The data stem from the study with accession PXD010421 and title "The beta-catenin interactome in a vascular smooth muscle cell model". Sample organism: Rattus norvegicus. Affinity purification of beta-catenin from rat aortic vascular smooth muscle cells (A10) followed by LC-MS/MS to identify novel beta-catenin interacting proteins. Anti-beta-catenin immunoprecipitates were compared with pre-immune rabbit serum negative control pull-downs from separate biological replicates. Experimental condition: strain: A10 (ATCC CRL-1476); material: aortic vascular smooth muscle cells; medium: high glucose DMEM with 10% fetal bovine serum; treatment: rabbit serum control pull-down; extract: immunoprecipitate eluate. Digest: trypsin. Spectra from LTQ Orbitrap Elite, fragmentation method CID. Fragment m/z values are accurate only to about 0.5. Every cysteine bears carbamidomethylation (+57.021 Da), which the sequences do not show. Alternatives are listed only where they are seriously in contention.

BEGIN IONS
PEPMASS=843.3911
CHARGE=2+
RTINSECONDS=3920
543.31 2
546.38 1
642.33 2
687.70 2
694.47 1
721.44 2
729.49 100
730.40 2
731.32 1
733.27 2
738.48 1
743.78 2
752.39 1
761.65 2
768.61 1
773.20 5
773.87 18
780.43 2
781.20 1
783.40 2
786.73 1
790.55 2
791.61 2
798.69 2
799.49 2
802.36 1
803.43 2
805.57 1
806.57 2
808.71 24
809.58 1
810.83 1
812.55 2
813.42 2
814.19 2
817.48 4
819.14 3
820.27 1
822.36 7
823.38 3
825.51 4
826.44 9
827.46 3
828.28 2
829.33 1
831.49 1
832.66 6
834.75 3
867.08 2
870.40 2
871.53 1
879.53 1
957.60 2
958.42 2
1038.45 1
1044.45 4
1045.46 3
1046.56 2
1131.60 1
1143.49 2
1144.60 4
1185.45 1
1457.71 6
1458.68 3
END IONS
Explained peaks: nothing assigned
Suggested sequence: unidentified